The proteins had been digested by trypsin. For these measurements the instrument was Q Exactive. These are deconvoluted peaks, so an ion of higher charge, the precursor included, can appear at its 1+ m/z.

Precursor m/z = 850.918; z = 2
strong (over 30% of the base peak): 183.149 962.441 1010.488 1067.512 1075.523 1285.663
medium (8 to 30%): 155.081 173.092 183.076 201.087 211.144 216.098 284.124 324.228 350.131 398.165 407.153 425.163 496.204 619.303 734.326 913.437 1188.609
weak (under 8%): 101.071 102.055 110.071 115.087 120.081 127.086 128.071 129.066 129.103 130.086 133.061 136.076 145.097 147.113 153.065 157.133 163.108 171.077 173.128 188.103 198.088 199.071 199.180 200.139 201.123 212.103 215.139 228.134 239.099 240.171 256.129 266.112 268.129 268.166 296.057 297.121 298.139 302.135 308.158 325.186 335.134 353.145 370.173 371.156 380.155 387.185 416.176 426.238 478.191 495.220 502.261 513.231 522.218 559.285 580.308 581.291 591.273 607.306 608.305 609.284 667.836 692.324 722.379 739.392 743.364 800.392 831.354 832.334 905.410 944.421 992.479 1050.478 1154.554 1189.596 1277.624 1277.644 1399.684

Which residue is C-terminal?
Leucine or isoleucine, i.e. L/I.

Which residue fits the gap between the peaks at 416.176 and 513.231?
The gap equals 97.055 and corresponds to proline (P), which has a residue mass of 97.053.

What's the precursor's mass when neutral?
1699.821 Da [(m/z − 1.00728) × 2].

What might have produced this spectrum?
EATNPLILDDSRDEL - confident

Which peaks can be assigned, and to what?
m/z 102.055: a1
m/z 173.092: a2
m/z 183.076: b2-H2O
m/z 183.149: internal PL-CO
m/z 188.103: internal TN-CO
m/z 198.088: internal TN-H2O
m/z 201.087: b2
m/z 211.144: internal PL
m/z 212.103: internal NP
m/z 216.098: internal TN
m/z 284.124: b3-H2O
m/z 302.135: b3
m/z 324.228: internal PLI
m/z 325.186: internal NPL
m/z 398.165: b4-H2O
m/z 416.176: b4
m/z 495.220: b5-H2O
m/z 496.204: b5-NH3
m/z 513.231: b5
m/z 608.305: b6-H2O
m/z 609.284: b6-NH3
m/z 619.303: y5
m/z 722.379: b7-NH3
m/z 734.326: y6
m/z 739.392: b7
m/z 831.354: y7-H2O
m/z 832.334: y7-NH3
m/z 944.421: y8-H2O
m/z 962.441: y8
m/z 1075.523: y9
m/z 1188.609: y10
m/z 1285.663: y11

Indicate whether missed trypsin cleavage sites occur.
No cut occurred after R12, so the count is 1.

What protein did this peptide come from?
Protein disulfide-isomerase (pdia7, Q6NXB9), residues 474 to 488.